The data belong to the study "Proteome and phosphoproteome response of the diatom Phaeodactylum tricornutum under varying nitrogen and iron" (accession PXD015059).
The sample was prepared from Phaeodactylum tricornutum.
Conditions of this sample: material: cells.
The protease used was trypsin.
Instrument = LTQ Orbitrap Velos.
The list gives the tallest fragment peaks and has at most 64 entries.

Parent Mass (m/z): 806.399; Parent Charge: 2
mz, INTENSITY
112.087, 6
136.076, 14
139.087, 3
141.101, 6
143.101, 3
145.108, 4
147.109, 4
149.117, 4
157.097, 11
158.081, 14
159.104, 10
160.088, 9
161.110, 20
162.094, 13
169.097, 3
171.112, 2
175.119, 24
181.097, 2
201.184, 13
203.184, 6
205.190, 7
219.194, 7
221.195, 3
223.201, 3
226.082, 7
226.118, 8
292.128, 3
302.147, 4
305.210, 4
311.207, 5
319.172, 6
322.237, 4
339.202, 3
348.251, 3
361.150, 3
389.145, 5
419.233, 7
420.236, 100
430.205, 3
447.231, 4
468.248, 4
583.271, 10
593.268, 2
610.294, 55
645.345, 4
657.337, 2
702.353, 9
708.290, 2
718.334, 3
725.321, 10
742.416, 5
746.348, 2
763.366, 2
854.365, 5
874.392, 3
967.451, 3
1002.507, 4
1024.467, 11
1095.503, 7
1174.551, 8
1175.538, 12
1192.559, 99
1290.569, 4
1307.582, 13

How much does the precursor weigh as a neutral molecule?
1610.783 Da, the result of (m/z minus 1.00728) times 2.

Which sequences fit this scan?
(+304.21)-DPAGLEDYQGSR
Match confidence: secure
Lower-ranked matches: none close

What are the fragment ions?
112.09: R-NH3 immonium | 136.08: Y immonium | 141.10: int(PA-CO) | 169.10: int(PA) | 171.11: int(GL) | 175.12: y1 | 226.12: int(PAG) | 292.13: int(YQ) | 302.15: y3-NH3 | 305.21: whole tag | 319.17: y3 | 339.20: int(PAGL) | 420.24: b1 | 430.21: y4-NH3 | 447.23: y4 | 468.25: int(PAGLE) | 583.27: int(PAGLED) | 593.27: y5-NH3 | 610.29: y5 | 645.35: b4 | 708.29: y6-NH3 | 725.32: y6 | 854.37: y7 | 967.45: y8 | 1002.51: b7 | 1024.47: y9 | 1095.50: y10 | 1174.55: y11-H2O | 1175.54: y11-NH3 | 1192.56: y11

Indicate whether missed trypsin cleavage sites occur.
There are none.

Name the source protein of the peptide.
Thioredoxin domain-containing protein (PTTT1_LOCUS926, A0A8J9T430), residues 54 to 65.